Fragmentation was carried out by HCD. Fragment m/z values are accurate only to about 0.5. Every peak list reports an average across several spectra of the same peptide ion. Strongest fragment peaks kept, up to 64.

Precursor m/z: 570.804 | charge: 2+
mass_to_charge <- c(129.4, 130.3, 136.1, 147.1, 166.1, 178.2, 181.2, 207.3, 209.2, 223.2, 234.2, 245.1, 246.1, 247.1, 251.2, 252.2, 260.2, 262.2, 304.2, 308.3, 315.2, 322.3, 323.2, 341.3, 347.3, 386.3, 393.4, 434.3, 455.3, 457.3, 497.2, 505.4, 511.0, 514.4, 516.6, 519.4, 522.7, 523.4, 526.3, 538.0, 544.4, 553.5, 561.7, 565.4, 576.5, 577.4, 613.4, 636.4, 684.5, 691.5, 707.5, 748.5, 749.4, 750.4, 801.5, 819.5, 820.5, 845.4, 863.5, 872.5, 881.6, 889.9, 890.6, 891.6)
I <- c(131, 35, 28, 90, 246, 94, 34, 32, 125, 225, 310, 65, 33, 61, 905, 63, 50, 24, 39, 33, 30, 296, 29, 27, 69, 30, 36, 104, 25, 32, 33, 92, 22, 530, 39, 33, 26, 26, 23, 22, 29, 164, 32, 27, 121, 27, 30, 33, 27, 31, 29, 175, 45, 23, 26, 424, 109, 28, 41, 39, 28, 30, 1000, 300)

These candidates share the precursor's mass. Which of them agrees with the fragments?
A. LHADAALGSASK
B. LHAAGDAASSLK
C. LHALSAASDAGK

B

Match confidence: 99%
Annotation: 147.1: y1, 223.2: a2, 251.2: b2, 260.2: y2, 304.2: b3-H2O, 322.3: b3, 347.3: y3, 393.4: b4, 434.3: y4, 505.4: y5, 514.4: y11²⁺, 565.4: b6, 576.5: y6, 577.4: y6 13C, 636.4: b7, 691.5: y7, 707.5: b8, 748.5: y8, 749.4: y8 13C, 801.5: y9-H2O, 819.5: y9, 820.5: y9 13C, 863.5: b10-H2O, 872.5: y10-H2O, 881.6: b10, 890.6: y10, 891.6: y10 13C